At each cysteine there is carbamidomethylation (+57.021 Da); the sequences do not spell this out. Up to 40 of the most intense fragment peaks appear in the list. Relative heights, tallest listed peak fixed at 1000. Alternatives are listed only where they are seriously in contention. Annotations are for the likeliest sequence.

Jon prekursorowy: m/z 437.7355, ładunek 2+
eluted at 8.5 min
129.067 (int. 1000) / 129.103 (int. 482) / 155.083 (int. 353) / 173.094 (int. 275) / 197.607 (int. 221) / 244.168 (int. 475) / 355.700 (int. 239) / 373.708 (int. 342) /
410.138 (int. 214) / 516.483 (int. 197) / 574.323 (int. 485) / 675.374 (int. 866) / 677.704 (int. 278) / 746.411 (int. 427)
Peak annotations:
| m/z | ion |
|---|---|
| 244.17 | y(2) +PK |
| 574.32 | y(5) +SDK |
| 675.37 | y(6) +T |
| 746.41 | y(7) +A |
| 373.71 | y(7) 2+ |
| 129.07 | b(2) +GA |
| 129.10 | y(1)-H2O |
| 155.08 | int(AT-H2O) |
| 173.09 | int(AT) |
First choice: GAATSDKPK
Posterior probability: 99%
Elemental formula: C36H63N11O14
Precursor mass error: +1.0 ppm
Explained intensity: 80%
Taxon: Trichoplusia ni
Measured neutral mass: 873.456 Da

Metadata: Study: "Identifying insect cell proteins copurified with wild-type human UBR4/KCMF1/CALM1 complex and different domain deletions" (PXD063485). The origin of the sample is Trichoplusia ni. The protease here was trypsin. Instrument and fragmentation method: Orbitrap Exploris 480, HCD.